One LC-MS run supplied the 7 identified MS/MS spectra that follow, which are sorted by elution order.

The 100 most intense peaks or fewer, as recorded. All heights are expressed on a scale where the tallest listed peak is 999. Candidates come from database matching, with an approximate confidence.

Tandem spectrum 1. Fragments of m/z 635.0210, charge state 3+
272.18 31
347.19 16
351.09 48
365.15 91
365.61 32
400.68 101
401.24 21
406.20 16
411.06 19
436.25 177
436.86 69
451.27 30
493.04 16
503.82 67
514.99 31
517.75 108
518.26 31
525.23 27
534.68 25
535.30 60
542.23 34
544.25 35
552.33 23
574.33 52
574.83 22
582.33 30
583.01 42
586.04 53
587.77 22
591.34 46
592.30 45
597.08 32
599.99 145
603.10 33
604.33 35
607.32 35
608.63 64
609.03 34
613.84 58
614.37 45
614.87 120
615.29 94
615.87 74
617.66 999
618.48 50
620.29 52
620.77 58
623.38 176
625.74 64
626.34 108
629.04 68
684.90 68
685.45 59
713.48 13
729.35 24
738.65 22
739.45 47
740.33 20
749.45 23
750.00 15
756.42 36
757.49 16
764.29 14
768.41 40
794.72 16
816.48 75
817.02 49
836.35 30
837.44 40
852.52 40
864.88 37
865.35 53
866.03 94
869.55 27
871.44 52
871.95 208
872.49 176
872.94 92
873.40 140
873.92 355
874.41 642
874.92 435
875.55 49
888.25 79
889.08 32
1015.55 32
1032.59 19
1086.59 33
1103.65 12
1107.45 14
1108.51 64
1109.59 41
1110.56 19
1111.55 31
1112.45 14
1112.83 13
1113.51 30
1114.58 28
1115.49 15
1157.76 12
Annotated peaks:
272.18 → y2
542.23 → y4
756.42 → y6
869.55 → y7
1032.59 → y8
1103.65 → y9
552.33 → y9++
684.90 → y12++
749.45 → y13++
535.30 → b2
729.35 → b4
365.15 → b4++
400.68 → b5++
871.44 → b6
436.25 → b6++
517.75 → b7++
757.49 → y6 isotope
What it could be: {"(tmtpro)-TEGHAAYLTLNRPR": "99%"}

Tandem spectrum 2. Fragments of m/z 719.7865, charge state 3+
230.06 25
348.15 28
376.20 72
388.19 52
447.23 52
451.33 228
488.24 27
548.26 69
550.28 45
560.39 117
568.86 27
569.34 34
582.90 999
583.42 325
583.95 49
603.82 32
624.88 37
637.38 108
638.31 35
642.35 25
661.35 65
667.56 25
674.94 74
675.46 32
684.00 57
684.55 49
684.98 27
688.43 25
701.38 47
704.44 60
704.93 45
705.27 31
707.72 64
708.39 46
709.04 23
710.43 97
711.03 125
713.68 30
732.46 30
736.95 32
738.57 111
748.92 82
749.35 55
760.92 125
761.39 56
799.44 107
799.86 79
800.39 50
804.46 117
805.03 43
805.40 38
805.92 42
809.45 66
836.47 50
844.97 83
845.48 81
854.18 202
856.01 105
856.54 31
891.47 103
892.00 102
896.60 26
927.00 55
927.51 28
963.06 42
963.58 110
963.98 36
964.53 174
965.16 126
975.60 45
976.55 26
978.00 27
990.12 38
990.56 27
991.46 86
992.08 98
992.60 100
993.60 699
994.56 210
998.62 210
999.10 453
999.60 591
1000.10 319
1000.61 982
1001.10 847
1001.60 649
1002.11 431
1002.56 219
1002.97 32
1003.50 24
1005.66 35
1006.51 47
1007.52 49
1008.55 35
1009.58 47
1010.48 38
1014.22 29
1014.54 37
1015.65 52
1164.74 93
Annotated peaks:
451.33 → y1
637.38 → y3
738.57 → y4
809.45 → y5
896.60 → y6
993.60 → y7
748.92 → y9++
799.44 → y10++
856.01 → y11++
891.47 → y12++
376.20 → b1
447.23 → b2
560.39 → b3
661.35 → b4
732.46 → b5
1164.74 → b6
582.90 → b6++
674.94 → b8++
710.43 → b9++
760.92 → b10++
804.46 → b11++
854.18 → b12++
844.97 → b12-H2O++
638.31 → y3 isotope
994.56 → y7 isotope
What it could be: {"(tmtpro)-AALTAK(tmtpro)PSATSVK(tmtpro)": "99%"}

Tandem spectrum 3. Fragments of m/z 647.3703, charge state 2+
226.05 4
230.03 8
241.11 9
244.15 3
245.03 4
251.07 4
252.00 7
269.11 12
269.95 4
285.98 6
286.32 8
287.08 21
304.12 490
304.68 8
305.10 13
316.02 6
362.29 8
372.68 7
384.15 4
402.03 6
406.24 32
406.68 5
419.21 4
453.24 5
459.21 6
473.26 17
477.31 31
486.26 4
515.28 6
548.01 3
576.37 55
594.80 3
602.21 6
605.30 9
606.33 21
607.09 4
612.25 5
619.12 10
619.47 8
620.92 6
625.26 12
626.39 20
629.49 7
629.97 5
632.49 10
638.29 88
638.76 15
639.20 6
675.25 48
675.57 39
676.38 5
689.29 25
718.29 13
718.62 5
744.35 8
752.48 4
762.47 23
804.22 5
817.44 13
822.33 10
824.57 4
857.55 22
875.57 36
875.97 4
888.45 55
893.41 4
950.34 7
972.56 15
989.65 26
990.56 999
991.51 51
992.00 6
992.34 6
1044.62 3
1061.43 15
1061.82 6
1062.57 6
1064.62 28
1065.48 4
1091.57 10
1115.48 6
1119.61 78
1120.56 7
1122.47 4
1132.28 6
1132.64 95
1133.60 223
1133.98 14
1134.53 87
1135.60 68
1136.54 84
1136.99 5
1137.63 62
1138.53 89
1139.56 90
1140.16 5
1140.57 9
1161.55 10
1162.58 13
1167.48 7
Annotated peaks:
304.12 → y2
888.45 → y8
406.24 → b1
477.31 → b2
576.37 → b3
675.57 → b4
762.47 → b5
875.57 → b6
990.56 → b7
1119.61 → b8
287.08 → y2-NH3
857.55 → b6-H2O
638.29 → parent-H2O++
676.38 → b4 isotope
991.51 → b7 isotope
1120.56 → b8 isotope
What it could be: {"(tmtpro)-TAVVSLDER": "99%"}

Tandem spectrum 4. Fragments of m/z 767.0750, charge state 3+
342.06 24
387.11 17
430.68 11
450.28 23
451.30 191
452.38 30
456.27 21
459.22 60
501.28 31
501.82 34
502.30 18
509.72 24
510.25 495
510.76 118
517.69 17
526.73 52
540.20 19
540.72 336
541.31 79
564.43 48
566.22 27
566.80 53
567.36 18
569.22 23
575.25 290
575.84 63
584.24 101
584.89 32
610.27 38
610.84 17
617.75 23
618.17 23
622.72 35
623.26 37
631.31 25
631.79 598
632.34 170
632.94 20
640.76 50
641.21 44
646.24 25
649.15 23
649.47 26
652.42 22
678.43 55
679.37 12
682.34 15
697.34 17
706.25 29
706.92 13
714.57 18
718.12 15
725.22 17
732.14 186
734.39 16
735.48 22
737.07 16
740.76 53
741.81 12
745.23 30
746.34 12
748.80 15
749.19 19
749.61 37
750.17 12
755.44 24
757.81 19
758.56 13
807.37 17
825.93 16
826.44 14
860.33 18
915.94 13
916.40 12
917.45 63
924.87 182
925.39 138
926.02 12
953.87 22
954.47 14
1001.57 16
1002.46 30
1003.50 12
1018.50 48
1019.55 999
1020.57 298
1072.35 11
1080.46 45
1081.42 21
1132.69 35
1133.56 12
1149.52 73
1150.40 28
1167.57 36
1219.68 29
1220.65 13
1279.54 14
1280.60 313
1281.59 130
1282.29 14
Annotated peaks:
451.30 → y1
564.43 → y2
678.43 → y3
1019.55 → y6
510.25 → y6++
1132.69 → y7
566.80 → y7++
1219.68 → y8
610.27 → y8++
649.47 → b4
917.45 → b8
459.22 → b8++
1080.46 → b9
540.72 → b9++
1167.57 → b10
584.24 → b10++
1280.60 → b11
924.87 → b16++
631.31 → b4-H2O
1149.52 → b10-H2O
575.25 → b10-H2O++
631.79 → b11-H2O++
452.38 → y1 isotope
679.37 → y3 isotope
1020.57 → y6 isotope
1081.42 → b9 isotope
1133.56 → y7 isotope
1150.40 → b10-H2O isotope
1220.65 → y8 isotope
1281.59 → b11 isotope
What it could be: {"(tmtpro)-GTGEGGPGYSIPDENLK(tmtpro)": "99%"}

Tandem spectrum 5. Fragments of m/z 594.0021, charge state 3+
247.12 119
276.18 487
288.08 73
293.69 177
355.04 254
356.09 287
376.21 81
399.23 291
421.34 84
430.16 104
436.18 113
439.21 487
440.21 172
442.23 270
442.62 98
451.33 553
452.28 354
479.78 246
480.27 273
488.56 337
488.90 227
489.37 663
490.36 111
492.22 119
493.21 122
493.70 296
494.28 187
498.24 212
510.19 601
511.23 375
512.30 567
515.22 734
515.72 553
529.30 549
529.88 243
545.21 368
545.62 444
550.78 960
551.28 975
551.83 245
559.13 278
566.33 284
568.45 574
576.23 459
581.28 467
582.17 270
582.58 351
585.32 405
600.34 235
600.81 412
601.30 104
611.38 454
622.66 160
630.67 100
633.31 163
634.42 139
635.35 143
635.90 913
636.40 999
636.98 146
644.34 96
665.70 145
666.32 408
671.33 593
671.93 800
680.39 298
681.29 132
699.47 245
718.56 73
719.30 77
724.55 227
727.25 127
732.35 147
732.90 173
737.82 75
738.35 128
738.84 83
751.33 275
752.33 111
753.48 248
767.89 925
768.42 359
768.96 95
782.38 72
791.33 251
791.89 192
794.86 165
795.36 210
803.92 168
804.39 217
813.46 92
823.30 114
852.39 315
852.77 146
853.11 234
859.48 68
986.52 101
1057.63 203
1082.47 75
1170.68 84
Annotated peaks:
276.18 → y2
439.21 → y3
510.19 → y4
581.28 → y5
680.39 → y6
751.33 → y7
376.21 → y7++
633.31 → b4
859.48 → b6
479.78 → b7++
515.22 → b8++
551.28 → b9++
600.34 → b10++
635.90 → b11++
671.33 → b12++
492.22 → y4-H2O
493.21 → y4-NH3
1082.47 → b9-H2O
440.21 → y3 isotope
681.29 → y6 isotope
752.33 → y7 isotope
What it could be: {"(tmtpro)-GLSAPEVAAVAAYTR": "90%"}

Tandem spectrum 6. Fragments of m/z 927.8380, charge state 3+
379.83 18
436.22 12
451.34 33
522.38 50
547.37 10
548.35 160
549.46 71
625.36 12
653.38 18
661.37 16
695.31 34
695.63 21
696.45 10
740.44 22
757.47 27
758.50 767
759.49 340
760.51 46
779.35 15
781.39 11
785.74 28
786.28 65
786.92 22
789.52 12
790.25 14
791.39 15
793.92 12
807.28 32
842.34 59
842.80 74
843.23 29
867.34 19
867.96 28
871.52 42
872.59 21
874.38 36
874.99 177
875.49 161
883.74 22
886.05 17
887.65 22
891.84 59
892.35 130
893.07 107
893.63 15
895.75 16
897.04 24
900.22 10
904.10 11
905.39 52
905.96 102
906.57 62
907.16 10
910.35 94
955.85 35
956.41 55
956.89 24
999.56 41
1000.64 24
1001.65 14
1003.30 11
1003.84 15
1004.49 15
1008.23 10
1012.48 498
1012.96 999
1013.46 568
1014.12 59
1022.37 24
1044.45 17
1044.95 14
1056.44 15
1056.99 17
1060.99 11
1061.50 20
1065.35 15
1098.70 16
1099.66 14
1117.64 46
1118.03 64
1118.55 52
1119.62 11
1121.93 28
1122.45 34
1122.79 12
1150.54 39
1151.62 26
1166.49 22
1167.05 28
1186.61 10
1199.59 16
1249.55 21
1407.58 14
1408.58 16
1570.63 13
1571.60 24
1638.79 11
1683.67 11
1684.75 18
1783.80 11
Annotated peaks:
451.34 → y1
548.35 → y2
758.50 → y4
871.52 → y5
999.56 → y6
905.39 → b5
1249.55 → b8
785.74 → b11++
842.34 → b12++
892.35 → b13++
955.85 → b14++
1012.96 → b15++
1117.64 → b17++
740.44 → y4-H2O
695.31 → b10-H2O++
549.46 → y2 isotope
759.49 → y4 isotope
872.59 → y5 isotope
1000.64 → y6 isotope
What it could be: {"(tmtpro)-ELNEDPSC(cam)TGYIVQLPLPK(tmtpro)": "99%"}

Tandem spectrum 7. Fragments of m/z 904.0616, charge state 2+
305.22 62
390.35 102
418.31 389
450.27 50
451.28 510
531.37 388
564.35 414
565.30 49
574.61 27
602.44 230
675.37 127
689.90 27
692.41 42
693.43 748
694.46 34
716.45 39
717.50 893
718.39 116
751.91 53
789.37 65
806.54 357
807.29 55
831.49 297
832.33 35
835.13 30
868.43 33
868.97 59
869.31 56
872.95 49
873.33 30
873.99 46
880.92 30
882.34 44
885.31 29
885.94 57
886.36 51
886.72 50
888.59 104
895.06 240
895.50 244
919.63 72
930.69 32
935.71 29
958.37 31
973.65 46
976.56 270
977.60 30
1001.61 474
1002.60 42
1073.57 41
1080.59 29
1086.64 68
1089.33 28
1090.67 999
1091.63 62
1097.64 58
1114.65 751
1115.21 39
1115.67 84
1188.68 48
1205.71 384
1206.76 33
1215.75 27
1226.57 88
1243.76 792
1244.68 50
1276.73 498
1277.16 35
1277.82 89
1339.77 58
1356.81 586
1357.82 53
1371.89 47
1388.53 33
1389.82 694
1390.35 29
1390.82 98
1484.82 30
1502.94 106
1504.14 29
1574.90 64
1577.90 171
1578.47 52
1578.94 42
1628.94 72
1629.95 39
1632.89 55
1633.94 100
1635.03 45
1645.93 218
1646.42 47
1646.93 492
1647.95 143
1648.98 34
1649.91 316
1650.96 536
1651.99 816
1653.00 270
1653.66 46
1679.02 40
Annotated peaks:
451.28 → y1
564.35 → y2
693.43 → y3
806.54 → y4
919.63 → y5
976.56 → y6
1090.67 → y7
1205.71 → y8
1276.73 → y9
1389.82 → y10
418.31 → b1
531.37 → b2
602.44 → b3
717.50 → b4
831.49 → b5
888.59 → b6
1001.61 → b7
1114.65 → b8
1243.76 → b9
1356.81 → b10
675.37 → y3-H2O
1073.57 → y7-NH3
1188.68 → y8-NH3
1371.89 → y10-H2O
1097.64 → b8-NH3
1226.57 → b9-NH3
1339.77 → b10-NH3
390.35 → a1
1086.64 → a8
1215.75 → a9
895.06 → parent-H2O++
565.30 → y2 isotope
694.46 → y3 isotope
718.39 → b4 isotope
832.33 → b5 isotope
977.60 → y6 isotope
1002.60 → b7 isotope
1091.63 → y7 isotope
1206.76 → y8 isotope
1244.68 → b9 isotope
1357.82 → b10 isotope
What it could be: {"(tmtpro)-LLADNGLIELK(tmtpro)": "99%"}

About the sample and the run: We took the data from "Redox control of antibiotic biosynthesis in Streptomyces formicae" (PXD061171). The sample was prepared from Streptomyces formicae. Recorded for this sample: material: whole-cell biomass; medium: SFM agar; time: 5 days growth. The proteins were cleaved with trypsin. Setup: Orbitrap Eclipse, CID. Expect fragment mass errors of up to 0.5 m/z.